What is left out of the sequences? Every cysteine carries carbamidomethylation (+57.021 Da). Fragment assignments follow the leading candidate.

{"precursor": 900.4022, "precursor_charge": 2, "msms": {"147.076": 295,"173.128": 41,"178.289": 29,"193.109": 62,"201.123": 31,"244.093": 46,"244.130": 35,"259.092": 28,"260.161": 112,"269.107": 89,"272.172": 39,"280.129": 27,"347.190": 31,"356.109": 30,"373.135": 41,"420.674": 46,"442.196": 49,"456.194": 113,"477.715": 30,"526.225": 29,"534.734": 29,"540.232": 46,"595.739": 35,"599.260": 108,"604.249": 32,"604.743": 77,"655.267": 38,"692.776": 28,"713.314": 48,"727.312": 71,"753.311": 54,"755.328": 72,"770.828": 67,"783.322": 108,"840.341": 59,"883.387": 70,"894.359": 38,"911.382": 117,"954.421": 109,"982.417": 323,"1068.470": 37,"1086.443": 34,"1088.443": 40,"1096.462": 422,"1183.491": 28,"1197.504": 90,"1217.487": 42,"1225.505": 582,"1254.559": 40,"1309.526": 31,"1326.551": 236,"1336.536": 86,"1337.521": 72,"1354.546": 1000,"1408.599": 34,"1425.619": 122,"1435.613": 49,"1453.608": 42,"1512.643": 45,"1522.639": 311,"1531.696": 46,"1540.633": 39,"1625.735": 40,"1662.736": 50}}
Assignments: 147.076 -> y1 +Q, 260.161 -> y2 +L, 347.190 -> y3 +S, 1531.696 -> y14, 1662.736 -> y15 +M, 269.107 -> b2 +HM, 540.232 -> b4 +DR, 783.322 -> b6 +NE, 840.341 -> b7 +G, 911.382 -> b8 +A, 456.194 -> b8^2, 982.417 -> b9 +A, 1096.462 -> b10 +N, 1225.505 -> b11 +E, 1354.546 -> b12 +E, 1453.608 -> b13 +V, 727.312 -> b13^2, 1540.633 -> b14 +S, 770.828 -> b14^2, 894.359 -> b8-17, 604.249 -> b11-18^2, 604.743 -> b11-17^2, 1336.536 -> b12-18, 1337.521 -> b12-17, 1435.613 -> b13-18, 1522.639 -> b14-18, 755.328 -> a6, 883.387 -> a8, 954.421 -> a9, 1068.470 -> a10, 1197.504 -> a11, 1326.551 -> a12, 1425.619 -> a13, 1512.643 -> a14, 173.128 -> int. SL-28, 201.123 -> int. SL, 244.093 -> int. NE, 259.092 -> int. EE, 373.135 -> int. NEE
Best match: HMDRNEGAANEEVSLQ [high]
Molecular formula: C71H114N24O29S
Calculated monoisotopic mass: 1798.7904 Da
Matched intensity: 84%
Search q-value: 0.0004
From protein: DNA replication licensing factor MCM7 (mcm-7, O16297)
Protein positions: 118-133
Neutral mass: 1798.790 Da
Stretches of unproven order: D3-R4, N5-E6

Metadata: The biological source of the sample is Caenorhabditis elegans. The enzyme used for digestion was chymotrypsin.